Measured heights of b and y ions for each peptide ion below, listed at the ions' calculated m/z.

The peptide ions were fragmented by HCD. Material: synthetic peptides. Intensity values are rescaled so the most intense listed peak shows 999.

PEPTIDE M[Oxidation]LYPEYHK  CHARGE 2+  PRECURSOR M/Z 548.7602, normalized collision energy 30
147.113 56 y1
261.127 352 b2
284.172 131 y2
337.169 45 y5^2
418.701 55 y6^2
424.190 440 b3
447.235 121 y3
475.243 5 y7^2
576.278 34 y4
650.285 7 b5
673.330 999 y5
813.349 17 b6
836.394 564 y6
949.478 76 y7

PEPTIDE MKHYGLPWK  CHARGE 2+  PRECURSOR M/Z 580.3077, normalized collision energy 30
147.113 270 y1
260.143 241 b2
333.192 100 y2
397.202 84 b3
414.215 48 b7^2
430.245 470 y3
450.740 999 y7^2
507.255 48 b8^2
514.787 170 y8^2
543.329 21 y4
560.265 27 b4
600.350 230 y5
730.370 209 b6
763.414 494 y6
900.473 682 y7
1013.503 137 b8
1028.568 53 y8

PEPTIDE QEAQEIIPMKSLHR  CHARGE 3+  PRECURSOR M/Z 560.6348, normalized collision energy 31
175.119 166 y1
258.108 127 b2
312.178 29 y2
320.698 31 y5^2
329.146 151 b3
386.218 23 y6^2
425.262 30 y3
434.745 999 y7^2
457.204 16 b4
491.287 185 y8^2
512.294 205 y4
547.829 81 y9^2
586.247 53 b5
612.350 235 y10^2
640.389 169 y5
676.379 78 y11^2
711.898 200 y12^2
771.429 95 y6
776.419 74 y13^2
868.482 820 y7
909.468 18 b8
981.566 65 y8
1094.650 17 y9

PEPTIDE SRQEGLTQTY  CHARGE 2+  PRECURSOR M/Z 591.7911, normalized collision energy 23
182.081 376 y1
283.129 789 y2
411.187 104 y3
450.730 151 b8^2
501.254 999 b9^2
512.235 100 y4
671.347 616 b6
772.395 376 b7
900.453 925 b8
939.442 58 y8
1001.501 304 b9

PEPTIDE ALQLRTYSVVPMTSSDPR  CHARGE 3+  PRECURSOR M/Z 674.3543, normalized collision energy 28
175.119 64 y1
185.128 16 b2
272.172 999 y2
445.705 187 y8^2
495.240 20 y9^2
516.795 24 b9^2
561.263 29 y5
662.310 129 y6
793.351 38 y7
890.404 711 y8
933.515 118 b8
1032.584 435 b9
1131.652 424 b10

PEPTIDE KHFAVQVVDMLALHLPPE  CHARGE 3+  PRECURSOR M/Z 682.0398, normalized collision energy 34
148.060 317 y1
245.113 710 y2
266.161 86 b2
342.166 999 y3
356.200 191 b6^2
405.735 210 b7^2
413.230 69 b3
455.250 104 y4
484.267 67 b4
512.782 218 b9^2
578.303 83 b10^2
583.335 133 b5
592.309 43 y5
634.845 69 b11^2
670.363 148 b12^2
705.393 61 y6
711.394 264 b6
776.430 98 y7
795.435 216 b14^2
810.462 294 b7
851.977 105 b15^2
889.514 66 y8
909.531 71 b8
1024.557 121 b9
1135.582 86 y10
1155.598 71 b10
1339.719 46 b12

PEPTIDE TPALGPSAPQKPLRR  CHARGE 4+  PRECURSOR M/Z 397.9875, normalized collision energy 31
175.119 148 y1
199.108 60 b2
270.145 71 b3
298.859 250 y7^3
335.230 67 y5^2
383.229 37 b4
383.900 77 y10^3
399.259 93 y6^2
402.907 32 y11^3
440.250 163 b5
447.785 999 y7^2
483.304 179 y8^2
526.820 289 y9^2
541.357 61 y4
575.346 57 y10^2
603.857 240 y11^2
624.335 33 b7
660.399 46 y12^2
669.452 19 y5
695.917 34 y13^2

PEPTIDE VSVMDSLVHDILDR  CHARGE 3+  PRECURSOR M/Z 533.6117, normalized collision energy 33
175.119 350 y1
187.108 635 b2
384.704 235 y6^2
434.238 171 y7^2
516.314 123 y4
534.296 801 y9^2
591.809 427 y10^2
631.341 415 y5
657.330 999 y11^2
706.864 559 y12^2
750.380 790 y13^2
768.400 778 y6
867.468 449 y7
980.552 181 y8
1182.611 240 y10